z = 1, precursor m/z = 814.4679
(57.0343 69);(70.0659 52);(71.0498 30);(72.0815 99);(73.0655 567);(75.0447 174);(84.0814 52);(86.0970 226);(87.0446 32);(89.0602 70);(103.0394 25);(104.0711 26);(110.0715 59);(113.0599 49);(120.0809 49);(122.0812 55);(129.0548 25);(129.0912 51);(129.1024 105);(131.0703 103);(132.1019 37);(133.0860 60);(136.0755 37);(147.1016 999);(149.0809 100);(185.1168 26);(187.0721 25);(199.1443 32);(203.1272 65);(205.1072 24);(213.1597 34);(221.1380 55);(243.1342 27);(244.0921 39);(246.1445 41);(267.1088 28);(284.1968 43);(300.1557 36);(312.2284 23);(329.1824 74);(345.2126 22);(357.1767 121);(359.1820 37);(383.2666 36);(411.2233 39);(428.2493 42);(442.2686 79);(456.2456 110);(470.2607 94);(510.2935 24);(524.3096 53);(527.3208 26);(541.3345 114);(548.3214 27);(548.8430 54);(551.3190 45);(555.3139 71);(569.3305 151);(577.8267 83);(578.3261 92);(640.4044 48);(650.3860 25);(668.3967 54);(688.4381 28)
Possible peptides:
#1 EINIVVGA - speculative
#2 GEGIIVVGA - speculative
#3 LDAGLVVQ - speculative
Measured neutral mass: 813.461 Da
Identified fragments (top candidate):
imm(V) 72.0815
imm(L/I) 86.0970
b2 243.1342
y3 246.1445
internal IVV 312.2284
a3 329.1824
y4 345.2126
b3 357.1767
a4 442.2686
b4 470.2607
a5 541.3345
b5-H2O 551.3190
y6-NH3 555.3139
b5 569.3305
a6 640.4044
b6-H2O 650.3860
b6 668.3967

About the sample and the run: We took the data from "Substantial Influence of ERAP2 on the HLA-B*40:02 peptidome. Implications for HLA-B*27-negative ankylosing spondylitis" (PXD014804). This one is from Homo sapiens. These peptides were analyzed without prior protease digestion. The peptide ions were fragmented by HCD; the mass spectrometer was Q Exactive.